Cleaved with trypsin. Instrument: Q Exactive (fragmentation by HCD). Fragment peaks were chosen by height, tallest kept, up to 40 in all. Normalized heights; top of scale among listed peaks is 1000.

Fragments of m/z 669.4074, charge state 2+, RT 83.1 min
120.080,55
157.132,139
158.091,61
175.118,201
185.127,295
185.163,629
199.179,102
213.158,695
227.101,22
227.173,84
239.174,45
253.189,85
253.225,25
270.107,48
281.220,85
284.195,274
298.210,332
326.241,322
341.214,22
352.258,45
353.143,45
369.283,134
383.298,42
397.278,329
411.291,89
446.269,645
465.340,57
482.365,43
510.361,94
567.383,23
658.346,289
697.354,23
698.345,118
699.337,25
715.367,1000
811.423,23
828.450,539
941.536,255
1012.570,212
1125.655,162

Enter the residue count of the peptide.
The peptide has 13 residues.

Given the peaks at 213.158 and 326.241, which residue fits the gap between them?
Subtraction gives 113.083, which matches the residue mass of leucine or isoleucine (L/I) (113.084).

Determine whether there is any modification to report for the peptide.
No.

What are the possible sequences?
IVLALIGPDGTLR, 99%

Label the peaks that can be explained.
y1 175.118, y4 446.269, y6 658.346, y7 715.367, y8 828.450, y9 941.536, y10 1012.570, y11 1125.655, b2 213.158, b3 326.241, b4 397.278, b5 510.361, y1-NH3 158.091, y7-H2O 697.354, y7-NH3 698.345, y8-NH3 811.423, a2 185.163, a4 369.283, a5 482.365, internal LA-CO 157.132, internal LA 185.127, internal LI-CO 199.179, internal LI 227.173, internal GPD 270.107, internal VLA 284.195, internal LAL 298.210, internal LALI 411.291

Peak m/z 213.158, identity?
m/z 213.158 is identified as b2, representing the first 2 residues (IV), charge 1+.

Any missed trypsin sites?
None present.